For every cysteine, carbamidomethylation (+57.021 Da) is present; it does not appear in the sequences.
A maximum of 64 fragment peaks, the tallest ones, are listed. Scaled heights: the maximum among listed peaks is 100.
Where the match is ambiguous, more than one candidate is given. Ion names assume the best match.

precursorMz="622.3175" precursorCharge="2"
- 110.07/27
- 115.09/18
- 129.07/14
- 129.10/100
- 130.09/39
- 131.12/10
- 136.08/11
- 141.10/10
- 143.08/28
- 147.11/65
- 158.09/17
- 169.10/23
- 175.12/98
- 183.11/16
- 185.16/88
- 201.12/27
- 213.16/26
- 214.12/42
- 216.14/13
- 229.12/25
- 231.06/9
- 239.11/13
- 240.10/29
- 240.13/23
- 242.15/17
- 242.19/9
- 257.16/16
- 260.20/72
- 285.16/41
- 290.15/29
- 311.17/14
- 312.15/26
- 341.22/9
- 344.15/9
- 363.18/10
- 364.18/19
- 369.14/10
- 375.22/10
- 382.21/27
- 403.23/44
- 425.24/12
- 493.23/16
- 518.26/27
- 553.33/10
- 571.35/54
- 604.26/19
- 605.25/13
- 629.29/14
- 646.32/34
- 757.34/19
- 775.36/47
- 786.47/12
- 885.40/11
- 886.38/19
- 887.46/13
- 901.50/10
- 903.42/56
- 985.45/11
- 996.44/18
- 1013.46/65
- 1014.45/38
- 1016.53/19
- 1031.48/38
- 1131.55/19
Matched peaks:
y_1	175.12
y_2	290.15
y_3	403.23
y_4	518.26
y_5	646.32
y_6	775.36
y_7	903.42
y_8	1031.48
b_2	213.16
b_3	341.22
y_1-17	158.09
y_5-17	629.29
y_7-18	885.40
y_8-18	1013.46
y_8-17	1014.45
a_2	185.16
int DID	344.15
Candidate sequences:
1) VLQQEQDIDR - confident
Modifications: none
Monoisotopic mass: 1242.6204 Da
Bond coverage: 8 of 9
Measured neutral mass: 1242.620 Da
Stretches of unproven order: V1-L2

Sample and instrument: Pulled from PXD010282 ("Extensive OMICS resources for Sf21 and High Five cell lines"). Species listed for the study: Spodoptera frugiperda and Trichoplusia ni. Experimental condition: strain: Sf21; material: cells; extract: tryptic peptides, high pH reversed-phase prefractionated; method: MaxQuant Andromeda peak list, HCD FTMS. Digestion of the proteins employed trypsin. The software merged each recognised isotope cluster into one peak at charge 1.